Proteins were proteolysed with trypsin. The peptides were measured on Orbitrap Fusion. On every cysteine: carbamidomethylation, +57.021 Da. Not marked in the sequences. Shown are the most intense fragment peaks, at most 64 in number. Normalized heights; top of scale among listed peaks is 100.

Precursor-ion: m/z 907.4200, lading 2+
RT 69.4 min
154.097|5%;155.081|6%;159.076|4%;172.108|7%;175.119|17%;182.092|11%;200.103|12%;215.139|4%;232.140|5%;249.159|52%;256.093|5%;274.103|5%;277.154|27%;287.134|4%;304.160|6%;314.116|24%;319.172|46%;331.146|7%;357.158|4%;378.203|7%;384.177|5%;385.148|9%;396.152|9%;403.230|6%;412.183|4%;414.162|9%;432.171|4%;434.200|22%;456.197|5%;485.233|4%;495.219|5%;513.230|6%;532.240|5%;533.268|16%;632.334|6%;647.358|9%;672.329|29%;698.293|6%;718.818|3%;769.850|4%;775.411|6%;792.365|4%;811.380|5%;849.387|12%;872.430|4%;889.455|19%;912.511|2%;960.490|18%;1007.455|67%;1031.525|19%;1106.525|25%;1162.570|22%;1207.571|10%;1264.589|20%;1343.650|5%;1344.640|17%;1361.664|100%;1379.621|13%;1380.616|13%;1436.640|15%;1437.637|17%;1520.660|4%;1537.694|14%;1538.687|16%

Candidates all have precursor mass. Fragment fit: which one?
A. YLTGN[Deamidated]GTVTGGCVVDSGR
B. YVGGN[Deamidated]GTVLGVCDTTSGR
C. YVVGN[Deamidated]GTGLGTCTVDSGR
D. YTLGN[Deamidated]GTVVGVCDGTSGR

Option A.

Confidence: secure, 99%
Labelled peaks: 159.076 (internal TG); 175.119 (y1); 215.139 (internal LT); 232.140 (y2); 249.159 (a2); 256.093 (internal TGN[Deamidated]-H2O); 274.103 (internal TGN[Deamidated]); 277.154 (b2); 319.172 (y3); 378.203 (b3); 434.200 (y4); 532.240 (b5-H2O); 533.268 (y5); 632.334 (y6); 718.818 (y15++); 792.365 (y7); 849.387 (y8); 1007.455 (y10); 1106.525 (y11); 1207.571 (y12); 1264.589 (y13); 1379.621 (y14); 1380.616 (y14 13C); 1436.640 (y15); 1437.637 (y15 13C); 1520.660 (y16-NH3); 1537.694 (y16); 1538.687 (y16 13C)